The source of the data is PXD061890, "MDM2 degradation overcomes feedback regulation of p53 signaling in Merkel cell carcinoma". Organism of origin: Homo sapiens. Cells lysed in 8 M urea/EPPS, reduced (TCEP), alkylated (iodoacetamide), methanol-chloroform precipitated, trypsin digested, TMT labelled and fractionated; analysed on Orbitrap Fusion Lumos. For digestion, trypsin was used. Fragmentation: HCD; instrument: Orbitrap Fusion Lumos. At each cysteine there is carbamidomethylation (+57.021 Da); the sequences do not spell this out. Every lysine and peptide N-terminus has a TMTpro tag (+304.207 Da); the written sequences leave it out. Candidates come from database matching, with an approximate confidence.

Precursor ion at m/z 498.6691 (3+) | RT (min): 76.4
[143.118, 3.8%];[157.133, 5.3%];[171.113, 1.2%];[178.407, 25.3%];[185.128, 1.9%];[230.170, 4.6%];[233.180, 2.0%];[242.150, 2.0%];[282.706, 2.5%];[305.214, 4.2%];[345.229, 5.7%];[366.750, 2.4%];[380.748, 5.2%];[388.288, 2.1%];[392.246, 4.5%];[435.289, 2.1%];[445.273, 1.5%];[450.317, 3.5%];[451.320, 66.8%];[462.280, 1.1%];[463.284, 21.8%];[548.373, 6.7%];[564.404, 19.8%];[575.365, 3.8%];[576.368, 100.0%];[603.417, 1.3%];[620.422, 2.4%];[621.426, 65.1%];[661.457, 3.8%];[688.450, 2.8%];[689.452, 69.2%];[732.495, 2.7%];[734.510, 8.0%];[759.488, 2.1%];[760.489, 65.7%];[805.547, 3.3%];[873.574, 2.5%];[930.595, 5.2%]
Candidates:
- SALLALGLK: 99%
Modifications: only the fixed ones | Formula: C57[13C]14H126N12[15N]4O17 | Theoretical neutral mass: 1492.9838 Da | Explained intensity: 88% | Protein match: Splicing factor 3A subunit 3 (SF3A3, Q12874) | Protein positions: 265-273
Assignments:
[143.118, 3.8%] (LG-CO internal);[157.133, 5.3%] (AL-CO internal);[171.113, 1.2%] (LG internal);[178.407, 25.3%] (unknown);[185.128, 1.9%] (AL internal);[230.170, 4.6%] (unknown);[233.180, 2.0%] (unknown);[242.150, 2.0%] (ALG internal);[282.706, 2.5%] (y2^2);[305.214, 4.2%] (whole tag);[345.229, 5.7%] (unknown);[366.750, 2.4%] (unknown);[380.748, 5.2%] (unknown);[388.288, 2.1%] (unknown);[392.246, 4.5%] (b1);[435.289, 2.1%] (a2);[445.273, 1.5%] (b2-H2O);[450.317, 3.5%] (unknown);[451.320, 66.8%] (y1);[462.280, 1.1%] (unknown);[463.284, 21.8%] (b2);[548.373, 6.7%] (a3);[564.404, 19.8%] (y2);[575.365, 3.8%] (unknown);[576.368, 100.0%] (b3);[603.417, 1.3%] (y3-H2O);[620.422, 2.4%] (unknown);[621.426, 65.1%] (y3);[661.457, 3.8%] (a4);[688.450, 2.8%] (unknown);[689.452, 69.2%] (b4);[732.495, 2.7%] (a5);[734.510, 8.0%] (y4);[759.488, 2.1%] (unknown);[760.489, 65.7%] (b5);[805.547, 3.3%] (y5);[873.574, 2.5%] (b6);[930.595, 5.2%] (b7)